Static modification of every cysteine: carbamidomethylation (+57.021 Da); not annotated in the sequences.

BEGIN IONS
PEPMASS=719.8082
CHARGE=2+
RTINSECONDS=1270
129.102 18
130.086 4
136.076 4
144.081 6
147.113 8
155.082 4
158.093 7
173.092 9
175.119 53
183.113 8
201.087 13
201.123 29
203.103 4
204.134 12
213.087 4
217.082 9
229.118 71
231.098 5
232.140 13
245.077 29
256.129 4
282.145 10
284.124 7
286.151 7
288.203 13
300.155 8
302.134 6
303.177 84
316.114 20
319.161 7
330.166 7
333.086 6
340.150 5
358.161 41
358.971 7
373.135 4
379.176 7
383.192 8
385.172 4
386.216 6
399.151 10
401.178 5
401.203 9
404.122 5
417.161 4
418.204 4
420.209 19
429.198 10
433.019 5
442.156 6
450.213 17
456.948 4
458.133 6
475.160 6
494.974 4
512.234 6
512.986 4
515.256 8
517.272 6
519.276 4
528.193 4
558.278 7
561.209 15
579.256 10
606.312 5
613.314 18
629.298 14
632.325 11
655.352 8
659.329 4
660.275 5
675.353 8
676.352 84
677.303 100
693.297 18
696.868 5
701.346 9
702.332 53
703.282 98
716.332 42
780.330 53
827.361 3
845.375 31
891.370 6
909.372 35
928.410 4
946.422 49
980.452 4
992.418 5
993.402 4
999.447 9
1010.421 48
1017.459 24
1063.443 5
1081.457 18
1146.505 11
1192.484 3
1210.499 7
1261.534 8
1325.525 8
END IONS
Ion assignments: [(175.119, "y1 +R"), (232.140, "y2 +G"), (379.176, "y3 +M[Oxidation]"), (450.213, "y4 +A"), (579.256, "y5 +E"), (693.297, "y6 +N"), (780.330, "y7 +S"), (909.372, "y8 +E"), (1010.421, "y9 +T"), (1081.457, "y10 +A"), (1210.499, "y11 +E"), (1325.525, "y12 +D"), (229.118, "b2 +LD"), (358.161, "b3 +E"), (429.198, "b4 +A"), (158.093, "y1-NH3"), (386.216, "y4-CH4SO"), (515.256, "y5-CH4SO"), (629.298, "y6-CH4SO"), (716.332, "y7-CH4SO"), (845.375, "y8-CH4SO"), (891.370, "y8-H2O"), (946.422, "y9-CH4SO"), (992.418, "y9-H2O"), (993.402, "y9-NH3"), (1017.459, "y10-CH4SO"), (1063.443, "y10-H2O"), (1146.505, "y11-CH4SO"), (1192.484, "y11-H2O"), (1261.534, "y12-CH4SO"), (340.150, "b3-H2O"), (512.234, "b5-H2O"), (201.123, "a2"), (330.166, "a3"), (401.203, "a4"), (284.124, "EAT-H2O internal"), (302.134, "EAT internal"), (316.114, "DEA internal"), (417.161, "DEAT internal")]
Rank 1: LDEATESNEAM[Oxidation]GR
Confidence: high
Could also be: none
Molecular formula: C55H91N17O26S; Error: -1.6 ppm; Matched intensity: 46%; Bond coverage: 12 of 12; Source protein: Myosin-11 (MYH11, P35749); Location: 1907-1919; Precursor neutral mass: 1437.602 Da; Residues whose order the peaks leave open: none

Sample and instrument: Biological source: Homo sapiens. Recorded for this sample: clinical group: histologically normal; time: fetal; material: gut; extract: basic reversed-phase peptide fractionation; method: basic reversed-phase fractionation, LTQ Orbitrap Elite; fraction: 04. Precursors were fragmented using HCD.